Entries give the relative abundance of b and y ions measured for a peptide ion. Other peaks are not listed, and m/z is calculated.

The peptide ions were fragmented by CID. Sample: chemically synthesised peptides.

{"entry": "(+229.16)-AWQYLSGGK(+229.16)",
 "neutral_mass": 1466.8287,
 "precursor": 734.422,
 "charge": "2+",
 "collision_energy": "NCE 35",
 "mzs": [301.207,376.276,433.297,487.287,490.319,491.282,577.351,584.322,615.345,690.435,778.409,853.498,891.493,978.525,981.557,1035.546,1092.568,1167.636],
 "intensities": [47.00,10.00,15.00,33.01,47.00,11.00,100.00,1.00,72.02,60.99,64.01,83.01,54.00,23.00,34.01,7.00,9.00,56.01],
 "label": ["b1","y1","y2","b2","y3","y7^2","y4","y8^2","b3","y5","b4","y6","b5","b6","y7","b7","b8","y8"]}

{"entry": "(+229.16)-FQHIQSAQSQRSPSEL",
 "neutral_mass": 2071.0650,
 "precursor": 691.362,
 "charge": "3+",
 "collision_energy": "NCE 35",
 "mzs": [321.682,344.685,348.177,377.239,378.224,442.253,445.229,485.769,505.297,516.259,521.288,532.261,551.778,585.317,595.294,628.833,642.356,659.323,715.865,755.440,770.913,784.395,814.429,816.421,862.955,883.499,903.453,906.471,970.992,1031.512,1041.568,1102.549,1169.626,1189.581,1317.639],
 "intensities": [17.51,1.25,1.25,3.75,12.50,41.27,8.75,11.26,16.25,2.50,11.26,10.00,2.50,30.01,5.00,10.00,56.26,100.00,3.75,21.26,36.26,5.00,45.02,11.26,3.75,5.00,25.00,16.25,23.75,13.75,3.75,6.25,1.25,16.25,6.25],
 "label": ["b3^2","y6^2","y3","b1","b4^2","b5^2","y4","b6^2","b2","y9^2","b7^2","y5","y10^2","b8^2","y11^2","b9^2","b3","y12^2","y13^2","b4","b11^2","y14^2","b12^2","y7","b13^2","b5","y8","b14^2","b15^2","y9","b7","y10","b8","y11","y12"]}

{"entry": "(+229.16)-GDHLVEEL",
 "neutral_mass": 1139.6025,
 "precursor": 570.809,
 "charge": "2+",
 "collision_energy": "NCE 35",
 "mzs": [261.145,326.684,376.219,390.187,402.219,427.716,440.740,489.255,505.261,539.278,602.340,652.362,751.430,880.473],
 "intensities": [1.00,10.00,15.00,3.00,2.00,4.00,43.99,5.00,100.00,16.00,2.00,14.00,30.00,8.00],
 "label": ["y2","b4^2","b5^2","y3","b2","y7^2","b6^2","y4","b7^2","b3","y5","b4","b5","b6"]}

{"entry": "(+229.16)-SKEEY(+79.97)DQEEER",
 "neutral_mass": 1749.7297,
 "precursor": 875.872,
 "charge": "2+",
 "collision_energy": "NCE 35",
 "mzs": [304.162,317.202,433.204,445.297,531.223,562.247,574.340,589.206,653.727,659.774,690.305,703.382,717.775,788.816,805.332,946.412,1048.362,1061.439,1177.405,1189.498,1306.447,1318.540,1434.542,1447.583,1576.625],
 "intensities": [18.01,9.00,15.00,27.00,5.00,4.00,15.00,6.00,6.00,5.00,77.00,20.00,7.00,22.00,18.99,8.00,12.00,100.00,11.00,3.00,3.00,18.99,6.00,18.99,18.99],
 "label": ["y2","b1","y3","b2","b6^2","y4","b3","y8^2","y9^2","b8^2","y5","b4","y10^2","b10^2","y6","b5","y7","b6","y8","b7","y9","b8","y10","b9","b10"]}

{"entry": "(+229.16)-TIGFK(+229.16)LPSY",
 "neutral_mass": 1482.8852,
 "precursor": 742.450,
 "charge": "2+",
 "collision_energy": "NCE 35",
 "mzs": [269.113,331.218,366.166,444.302,479.250,501.323,503.328,559.871,608.397,648.392,651.913,836.508,983.576,1005.650,1040.598,1118.734,1153.682],
 "intensities": [1.00,14.00,7.00,12.00,2.00,7.00,62.99,100.00,5.00,8.00,62.01,9.00,7.00,11.00,28.00,16.00,15.00],
 "label": ["y2","b1","y3","b2","y4","b3","b5^2","b6^2","b7^2","b4","b8^2","y5","y6","b5","y7","b6","y8"]}

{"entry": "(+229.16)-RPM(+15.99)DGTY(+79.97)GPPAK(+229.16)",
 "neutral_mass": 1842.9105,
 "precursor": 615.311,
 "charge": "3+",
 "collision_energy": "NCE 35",
 "mzs": [242.166,272.686,315.683,321.213,349.724,373.197,376.276,386.271,401.708,447.313,452.231,471.238,483.324,521.762,544.366,550.273,573.746,602.257,630.359,641.418,650.783,681.304,698.440,699.310,729.831,734.828,745.386,802.408,903.456,941.469,1042.517,1099.539,1203.507,1214.566],
 "intensities": [1.00,16.00,5.00,38.99,2.00,100.00,28.00,31.01,21.00,17.00,14.00,3.00,5.00,4.00,66.99,8.00,40.99,49.00,2.00,52.00,15.00,5.00,60.01,25.00,34.01,7.00,9.00,3.00,2.00,13.00,9.00,39.99,6.00,2.00],
 "label": ["b2^2","y3^2","b3^2","y4^2","y5^2","b4^2","y1","b1","b5^2","y2","b6^2","y6^2","b2","y7^2","y3","y8^2","b7^2","b8^2","b3","y4","b9^2","y10^2","y5","b10^2","y11^2","b11^2","b4","b5","b6","y6","y7","y8","b8","y9"]}

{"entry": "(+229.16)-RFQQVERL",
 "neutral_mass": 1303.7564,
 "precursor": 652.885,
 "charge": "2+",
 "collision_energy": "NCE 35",
 "mzs": [288.203,386.271,395.232,417.246,444.766,509.288,516.314,533.340,587.338,661.398,772.431,789.457,888.525,919.500,1017.568],
 "intensities": [13.00,8.00,2.00,1.00,3.00,9.00,3.00,13.00,100.00,2.00,7.00,3.00,4.00,18.01,30.00],
 "label": ["y2","b1","b4^2","y3","b5^2","b6^2","y4","b2","b7^2","b3","y6","b4","b5","y7","b6"]}

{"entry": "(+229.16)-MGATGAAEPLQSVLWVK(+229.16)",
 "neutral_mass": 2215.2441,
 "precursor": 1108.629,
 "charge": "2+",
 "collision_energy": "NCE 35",
 "mzs": [361.211,376.276,418.232,475.344,489.269,590.317,647.338,661.423,714.427,718.376,749.945,774.508,789.413,873.576,900.017,918.455,960.608,1015.508,1088.667,1128.592,1256.651,1298.803,1343.683,1427.846,1442.751,1498.883,1555.835,1569.920,1626.942,1727.989,1741.914,1840.983,1856.048],
 "intensities": [4.00,25.00,7.00,18.99,12.00,12.00,15.00,27.00,1.00,23.00,2.00,23.00,32.01,7.00,3.00,100.00,13.00,2.00,5.00,7.00,9.00,70.02,5.00,11.00,11.00,11.00,18.99,3.00,7.00,4.00,8.00,8.00,4.00],
 "label": ["b1","y1","b2","y2","b3","b4","b5","y3","y10^2","b6","y11^2","y4","b7","y5","y15^2","b8","y6","b9","y7","b10","b11","y9","b12","y10","b13","y11","b14","y12","y13","y14","b15","b16","y16"]}

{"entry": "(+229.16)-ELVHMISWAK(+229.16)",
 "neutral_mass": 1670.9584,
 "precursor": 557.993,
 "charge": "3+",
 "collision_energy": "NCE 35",
 "mzs": [317.200,354.716,359.213,360.716,376.276,417.258,420.236,447.313,472.297,476.778,482.778,520.294,571.365,600.842,613.334,633.392,648.852,657.384,708.424,720.424,833.508,839.465,952.549,964.549],
 "intensities": [2.00,81.98,3.00,1.00,71.00,2.00,93.02,71.00,5.00,60.01,5.00,79.00,26.00,4.00,16.00,52.98,24.00,3.00,25.00,100.00,27.00,8.00,2.00,5.00],
 "label": ["y3^2","b4^2","b1","y4^2","y1","y5^2","b5^2","y2","b2","b6^2","y6^2","b7^2","b3","y8^2","b8^2","y3","b9^2","y9^2","b4","y4","y5","b5","b6","y6"]}